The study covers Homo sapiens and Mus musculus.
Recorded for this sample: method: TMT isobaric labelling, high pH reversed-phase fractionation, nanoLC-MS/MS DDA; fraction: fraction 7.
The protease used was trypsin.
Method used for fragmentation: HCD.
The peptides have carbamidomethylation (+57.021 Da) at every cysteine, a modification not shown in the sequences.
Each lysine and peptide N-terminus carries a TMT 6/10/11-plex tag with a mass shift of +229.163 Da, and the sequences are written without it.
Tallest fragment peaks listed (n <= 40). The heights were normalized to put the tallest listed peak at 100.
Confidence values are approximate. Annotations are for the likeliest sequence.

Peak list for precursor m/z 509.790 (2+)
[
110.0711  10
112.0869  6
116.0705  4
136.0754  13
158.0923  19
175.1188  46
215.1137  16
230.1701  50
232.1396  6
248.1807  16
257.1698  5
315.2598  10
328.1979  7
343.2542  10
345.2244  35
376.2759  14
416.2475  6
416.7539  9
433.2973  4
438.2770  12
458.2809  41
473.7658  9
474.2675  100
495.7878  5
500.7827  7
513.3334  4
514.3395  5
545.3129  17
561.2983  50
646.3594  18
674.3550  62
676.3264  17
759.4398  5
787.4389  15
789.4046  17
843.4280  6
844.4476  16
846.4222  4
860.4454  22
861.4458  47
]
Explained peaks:
y1 +R 175.1188
y2 +G 232.1396
y3 +L 345.2244
y4 +E 474.2675
y5 +S 561.2983
y6 +D 676.3264
b1 +L 343.2542
b2 +D 458.2809
b3 +S 545.3129
b4 +E 674.3550
b5 +L 787.4389
y1-NH3 158.0923
y2-NH3 215.1137
y3-NH3 328.1979
a1 315.2598
a4 646.3594
a5 759.4398
parent-H2O²⁺ 500.7827
immonium R-NH3 112.0869
intact tag 230.1701
Putative IDs:
1) LDSELGR: 99%
Mods: only the fixed ones; Formula: C40[13C]4H76N11[15N]O15; Monoisotopic mass: 1017.5658 Da; Species: Mus musculus